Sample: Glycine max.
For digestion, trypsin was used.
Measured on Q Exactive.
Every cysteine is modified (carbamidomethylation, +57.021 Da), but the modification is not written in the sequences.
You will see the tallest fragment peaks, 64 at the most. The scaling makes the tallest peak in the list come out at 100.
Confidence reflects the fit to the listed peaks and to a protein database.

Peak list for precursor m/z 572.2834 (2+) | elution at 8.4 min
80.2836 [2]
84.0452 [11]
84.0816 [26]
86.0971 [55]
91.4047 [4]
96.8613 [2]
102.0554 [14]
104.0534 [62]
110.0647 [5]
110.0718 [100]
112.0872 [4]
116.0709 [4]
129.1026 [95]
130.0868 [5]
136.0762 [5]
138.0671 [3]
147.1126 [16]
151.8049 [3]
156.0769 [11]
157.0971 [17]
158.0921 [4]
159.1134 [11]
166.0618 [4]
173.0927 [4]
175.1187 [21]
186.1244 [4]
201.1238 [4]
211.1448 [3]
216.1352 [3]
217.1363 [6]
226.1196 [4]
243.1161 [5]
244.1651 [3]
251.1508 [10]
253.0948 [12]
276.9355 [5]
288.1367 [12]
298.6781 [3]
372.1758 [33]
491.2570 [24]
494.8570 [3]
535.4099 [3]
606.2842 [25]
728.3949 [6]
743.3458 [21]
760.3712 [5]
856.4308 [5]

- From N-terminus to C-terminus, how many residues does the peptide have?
  Number of residues: 10.

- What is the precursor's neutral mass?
  1142.552 Da, from (m/z − 1.00728) × 2.

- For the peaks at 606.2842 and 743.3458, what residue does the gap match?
  The distance between the peaks is 137.0616, which fits the residue mass of histidine (H), 137.0589.

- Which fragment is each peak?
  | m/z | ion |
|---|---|
| 84.0452 | Q-NH3 immonium |
| 86.0971 | L/I immonium |
| 104.0534 | M immonium |
| 110.0718 | H immonium |
| 112.0872 | R-NH3 immonium |
| 129.1026 | a2 |
| 157.0971 | b2 |
| 158.0921 | y1-NH3 |
| 175.1187 | y1 |
| 251.1508 | int. IH |
| 253.0948 | int. HD |
| 288.1367 | b3 |
| 372.1758 | y6++ |
| 491.2570 | y4 |
| 606.2842 | y5 |
| 743.3458 | y6 |
| 856.4308 | y7 |

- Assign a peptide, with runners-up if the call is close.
  GVMIHDSQTR
Assignment confidence: high